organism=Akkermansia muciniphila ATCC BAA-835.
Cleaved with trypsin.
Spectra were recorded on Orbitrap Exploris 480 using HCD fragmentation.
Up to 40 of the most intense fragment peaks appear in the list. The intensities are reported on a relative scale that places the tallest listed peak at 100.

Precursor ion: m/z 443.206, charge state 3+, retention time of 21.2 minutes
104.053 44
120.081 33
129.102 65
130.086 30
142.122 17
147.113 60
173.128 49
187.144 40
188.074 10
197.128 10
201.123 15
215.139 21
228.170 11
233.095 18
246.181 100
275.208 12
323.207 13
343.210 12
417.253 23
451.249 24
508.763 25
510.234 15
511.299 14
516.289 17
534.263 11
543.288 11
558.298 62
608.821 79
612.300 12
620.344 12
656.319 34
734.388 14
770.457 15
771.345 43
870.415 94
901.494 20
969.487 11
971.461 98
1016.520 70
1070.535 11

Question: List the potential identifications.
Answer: {"MEADFNDMVKK": "99%"}

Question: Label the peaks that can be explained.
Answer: 104.053 Imm-M, 120.081 Imm-F, 129.102 y1-H2O, 130.086 y1-NH3, 147.113 y1, 233.095 a2, 275.208 y2, 534.263 y9²⁺, 620.344 y5, 734.388 y6

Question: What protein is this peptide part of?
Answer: OmpH family outer membrane protein (CXU22_01615, A0A2N8HG44), residues 69 to 79.

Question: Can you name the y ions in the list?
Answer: y1, y2, y5, y6 and y9.

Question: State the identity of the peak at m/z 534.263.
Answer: m/z 534.263 is y9²⁺: the last 9 residues (ADFNDMVKK), charge 2+.